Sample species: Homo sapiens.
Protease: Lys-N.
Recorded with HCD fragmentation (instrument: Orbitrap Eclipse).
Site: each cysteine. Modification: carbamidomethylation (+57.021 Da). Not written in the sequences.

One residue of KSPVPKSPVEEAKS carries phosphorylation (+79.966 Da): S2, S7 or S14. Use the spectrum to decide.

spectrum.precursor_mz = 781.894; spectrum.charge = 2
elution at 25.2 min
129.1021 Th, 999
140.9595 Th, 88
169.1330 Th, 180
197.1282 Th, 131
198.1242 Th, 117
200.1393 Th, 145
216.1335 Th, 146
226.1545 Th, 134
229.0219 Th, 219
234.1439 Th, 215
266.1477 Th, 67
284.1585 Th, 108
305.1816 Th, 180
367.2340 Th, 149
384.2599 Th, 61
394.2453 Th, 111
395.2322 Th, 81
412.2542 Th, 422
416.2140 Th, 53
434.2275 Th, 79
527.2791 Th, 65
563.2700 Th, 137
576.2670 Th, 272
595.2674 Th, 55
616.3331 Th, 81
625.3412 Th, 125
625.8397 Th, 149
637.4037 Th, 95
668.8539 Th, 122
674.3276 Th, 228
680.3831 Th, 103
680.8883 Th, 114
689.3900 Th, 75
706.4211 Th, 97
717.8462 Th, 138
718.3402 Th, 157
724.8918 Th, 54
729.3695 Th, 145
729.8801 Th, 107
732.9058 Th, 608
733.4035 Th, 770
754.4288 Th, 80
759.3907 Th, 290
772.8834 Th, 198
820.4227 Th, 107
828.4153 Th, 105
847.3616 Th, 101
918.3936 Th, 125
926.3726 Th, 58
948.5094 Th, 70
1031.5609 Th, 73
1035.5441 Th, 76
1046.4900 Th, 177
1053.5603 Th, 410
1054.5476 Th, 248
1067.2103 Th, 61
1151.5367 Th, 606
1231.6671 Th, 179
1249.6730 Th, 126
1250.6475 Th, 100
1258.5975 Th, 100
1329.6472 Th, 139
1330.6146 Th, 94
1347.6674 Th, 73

The residue carrying it is S7: KSPVPKS[Phospho]PVEEAKS. Ion evidence (b4 at 412.2542, y10 2+ at 576.2670 and y10 at 1151.5367) fits S7, not S2. The site that agrees with y2 at 234.1439, y3 at 305.1816 and y7 at 759.3907 is S7 and not S14.

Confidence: secure
What each peak is: 234.14 [y2] | 305.18 [y3] | 434.23 [y4] | 563.27 [y5] | 759.39 [y7] | 926.37 [y8] | 1151.54 [y10] | 576.27 [y10 2+] | 1347.67 [y12] | 674.33 [y12 2+] | 717.85 [y13 2+] | 216.13 [b2] | 412.25 [b4] | 637.40 [b6] | 1258.60 [b11] | 1329.65 [b12] | 729.37 [b13 2+] | 416.21 [y4-H2O] | 828.42 [y8-H3PO4] | 1053.56 [y10-H3PO4] | 527.28 [y10-H3PO4 2+] | 1249.67 [y12-H3PO4] | 1330.61 [y12-NH3] | 625.34 [y12-H3PO4 2+] | 668.85 [y13-H3PO4 2+] | 198.12 [b2-H2O] | 394.25 [b4-H2O] | 395.23 [b4-NH3] | 706.42 [b7-H3PO4] | 1231.67 [b12-H3PO4] | 616.33 [b12-H3PO4 2+] | 680.38 [b13-H3PO4 2+] | 384.26 [a4] | 732.91 [precursor-H3PO4 2+] | 772.88 [precursor-H2O 2+] | 169.13 [int PV-CO] | 197.13 [int PV] | 200.14 [int AK] | 226.15 [int PK] | 266.15 [int SPV-H2O] | 284.16 [int SPV] | 625.84 [y12-H3PO4 2+ 13C] | 680.89 [b13-H3PO4 2+ 13C] | 733.40 [precursor-H3PO4 2+ 13C]